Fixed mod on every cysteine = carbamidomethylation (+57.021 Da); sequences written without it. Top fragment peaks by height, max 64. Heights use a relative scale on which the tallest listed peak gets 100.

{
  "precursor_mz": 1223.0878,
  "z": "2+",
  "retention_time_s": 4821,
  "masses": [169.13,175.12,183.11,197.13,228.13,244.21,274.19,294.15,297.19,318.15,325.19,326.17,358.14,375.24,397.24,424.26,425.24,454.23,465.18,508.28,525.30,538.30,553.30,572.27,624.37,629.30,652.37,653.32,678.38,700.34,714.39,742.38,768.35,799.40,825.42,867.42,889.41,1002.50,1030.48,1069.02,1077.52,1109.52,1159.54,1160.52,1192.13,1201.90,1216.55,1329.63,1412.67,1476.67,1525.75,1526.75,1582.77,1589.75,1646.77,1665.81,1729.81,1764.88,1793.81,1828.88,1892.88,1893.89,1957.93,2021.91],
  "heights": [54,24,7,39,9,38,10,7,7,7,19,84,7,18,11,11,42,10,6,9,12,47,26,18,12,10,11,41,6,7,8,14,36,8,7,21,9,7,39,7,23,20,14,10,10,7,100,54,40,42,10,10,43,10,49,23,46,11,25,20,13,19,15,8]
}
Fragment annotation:
169.13: VP-CO internal
175.12: y1
197.13: VP internal
228.13: b3
274.19: y2
297.19: a4
318.15: M(+15.99)GL internal
325.19: b4
326.17: PVE internal
375.24: y3
424.26: b5
425.24: VPVE internal
465.18: M(+15.99)GLM(+15.99) internal
525.30: a6
538.30: y4
553.30: b6
572.27: PVEVM(+15.99) internal
624.37: a7
629.30: PVEVM(+15.99)G internal
652.37: b7
653.32: y5
768.35: y6
799.40: b8
867.42: y7
1030.48: y8
1077.52: y19-CH4SO(2+)
1109.52: y19(2+)
1159.54: y9
1216.55: y10
1329.63: y11
1412.67: y12-CH4SO
1476.67: y12
1525.75: y13-CH4SO
1526.75: y13-CH4SO+i
1582.77: y14-CH4SO
1589.75: y13
1646.77: y14
1729.81: y15-CH4SO
1793.81: y15
1828.88: y16-CH4SO
1892.88: y16
1893.89: y16+i
1957.93: y17-CH4SO
2021.91: y17
Assignment: AGVPVEVM(+15.99)GLM(+15.99)LGEYVDDYTVR
Confidence: 0.99
Chemical formula: C107H169N25O36S2
Calculated monoisotopic mass: 2444.1603 Da
Cleavages seen: 19 of 21
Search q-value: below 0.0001
Source protein: 26S proteasome non-ATPase regulatory subunit 14, putative (EHI_164750, C4M1W8)
Protein positions: 39-60
Protein's organism: Entamoeba histolytica
Neutral mass: 2444.161 Da
Order taken from the database: A1-V3

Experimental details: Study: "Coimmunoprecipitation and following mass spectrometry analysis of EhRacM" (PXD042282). Sample from Entamoeba histolytica HM-1:IMSS. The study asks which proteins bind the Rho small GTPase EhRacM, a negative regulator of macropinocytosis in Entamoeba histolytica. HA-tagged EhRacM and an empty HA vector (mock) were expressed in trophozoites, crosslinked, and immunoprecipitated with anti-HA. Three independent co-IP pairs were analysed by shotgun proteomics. Conditions of this sample: strain: HM-1:IMSS; material: trophozoites; genotype: empty vector (pEhEx-HA mock); treatment: DSP crosslinking; medium: BIS medium; extract: anti-HA co-immunoprecipitation eluate. The digesting enzyme was trypsin. MS used: Orbitrap Fusion Lumos.